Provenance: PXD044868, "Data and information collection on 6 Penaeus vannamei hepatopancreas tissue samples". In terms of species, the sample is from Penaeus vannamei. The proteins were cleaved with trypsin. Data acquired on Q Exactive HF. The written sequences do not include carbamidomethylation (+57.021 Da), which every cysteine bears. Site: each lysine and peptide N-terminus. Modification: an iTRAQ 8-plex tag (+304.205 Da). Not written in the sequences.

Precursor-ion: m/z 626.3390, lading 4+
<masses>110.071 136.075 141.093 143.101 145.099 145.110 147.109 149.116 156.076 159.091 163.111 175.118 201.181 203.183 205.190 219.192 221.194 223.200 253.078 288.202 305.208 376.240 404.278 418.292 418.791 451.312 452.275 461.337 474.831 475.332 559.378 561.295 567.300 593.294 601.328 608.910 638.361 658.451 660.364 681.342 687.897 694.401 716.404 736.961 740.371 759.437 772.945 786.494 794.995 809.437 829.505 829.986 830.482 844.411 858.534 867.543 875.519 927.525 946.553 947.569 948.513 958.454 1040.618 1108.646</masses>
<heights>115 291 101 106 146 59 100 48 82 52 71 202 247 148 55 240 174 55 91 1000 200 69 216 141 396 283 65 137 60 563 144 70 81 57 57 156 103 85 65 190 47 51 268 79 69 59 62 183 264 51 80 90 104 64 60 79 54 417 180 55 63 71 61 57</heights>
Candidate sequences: {"FDNYNLGVVRPDDELK": "99%"}
PTMs: only the fixed ones; Chemical formula: C98[13C]14H176N28[15N]2O34; Precursor error: -4.3 ppm; Share of listed intensity explained: 21%; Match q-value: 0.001; Protein match: Alpha-galactosidase (C7M84_008819, A0A3R7M4M2); Location: 488-503; Observed mass: 2501.327 Da; Specificity: one end was not made by the enzyme
Identified fragments:
mz,ion
136.075,Imm-Y
305.208,whole tag
451.312,y1
452.275,b1
567.300,b2
638.361,y8(2+)
681.342,b3
687.897,y9(2+)
716.404,y10(2+)
772.945,y11(2+)
829.986,y12(2+)
830.482,y12(2+) M+1
844.411,b4
958.454,b5